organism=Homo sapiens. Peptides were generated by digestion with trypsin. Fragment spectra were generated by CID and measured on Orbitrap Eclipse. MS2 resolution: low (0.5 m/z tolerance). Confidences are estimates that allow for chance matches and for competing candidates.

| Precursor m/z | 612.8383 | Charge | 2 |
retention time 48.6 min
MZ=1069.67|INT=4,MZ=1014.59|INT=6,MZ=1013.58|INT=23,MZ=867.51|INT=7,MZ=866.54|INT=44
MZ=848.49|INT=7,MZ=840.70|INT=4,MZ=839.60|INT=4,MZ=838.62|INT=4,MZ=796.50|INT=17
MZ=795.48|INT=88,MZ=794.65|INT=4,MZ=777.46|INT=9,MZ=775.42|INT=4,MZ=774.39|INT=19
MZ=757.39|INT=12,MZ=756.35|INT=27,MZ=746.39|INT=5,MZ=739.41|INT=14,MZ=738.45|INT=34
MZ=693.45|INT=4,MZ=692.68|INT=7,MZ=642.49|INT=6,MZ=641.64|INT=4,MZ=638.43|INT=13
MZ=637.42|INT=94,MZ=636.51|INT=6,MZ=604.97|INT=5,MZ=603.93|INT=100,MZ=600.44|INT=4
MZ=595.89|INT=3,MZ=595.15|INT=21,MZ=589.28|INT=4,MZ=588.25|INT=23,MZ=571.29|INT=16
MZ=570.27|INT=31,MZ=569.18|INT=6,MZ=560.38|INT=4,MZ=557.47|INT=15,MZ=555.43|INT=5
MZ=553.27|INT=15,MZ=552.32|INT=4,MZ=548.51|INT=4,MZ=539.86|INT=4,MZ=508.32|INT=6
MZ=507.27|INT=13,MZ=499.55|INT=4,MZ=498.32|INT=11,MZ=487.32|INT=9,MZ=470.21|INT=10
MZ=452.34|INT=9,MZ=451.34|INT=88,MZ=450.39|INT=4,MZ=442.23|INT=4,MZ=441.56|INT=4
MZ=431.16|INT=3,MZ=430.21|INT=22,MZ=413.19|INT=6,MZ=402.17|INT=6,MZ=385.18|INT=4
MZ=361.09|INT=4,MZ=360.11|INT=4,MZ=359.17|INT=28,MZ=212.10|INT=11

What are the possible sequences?
  PNFAGTWK[+304.2071] | 99%

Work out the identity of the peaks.
b2 = 212.10; b3 = 359.17; b3 13C = 360.11; a4 = 402.17; b4-NH3 = 413.19; b4 = 430.21; b4 13C = 431.16; y1 = 451.34; y1 13C = 452.34; b5-NH3 = 470.21; b5 = 487.32; y6-H2O²⁺ = 498.32; y6²⁺ = 507.27; b6-H2O = 570.27; b6 = 588.25; b6 13C = 589.28; p-H2O²⁺ = 603.93; y2 = 637.42; y2 13C = 638.43; y3 = 738.45; y3 13C = 739.41; a7 = 746.39; b7-H2O = 756.35; b7-H2O 13C = 757.39; b7 = 774.39; b7 13C = 775.42; y4-H2O = 777.46; y4 = 795.48; y4 13C = 796.50; y5-H2O = 848.49; y5 = 866.54; y5 13C = 867.51; y6 = 1013.58; y6 13C = 1014.59

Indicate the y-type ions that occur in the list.
y1, y2, y3, y4, y5 and y6.

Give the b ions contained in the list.
b2, b3, b4, b5, b6 and b7.

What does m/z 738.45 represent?
m/z 738.45: y3, the last 3 residues (TWK), charge 1+.

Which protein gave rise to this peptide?
Cellular retinoic acid-binding protein 1 (CRABP1, P29762), residues 2 to 9.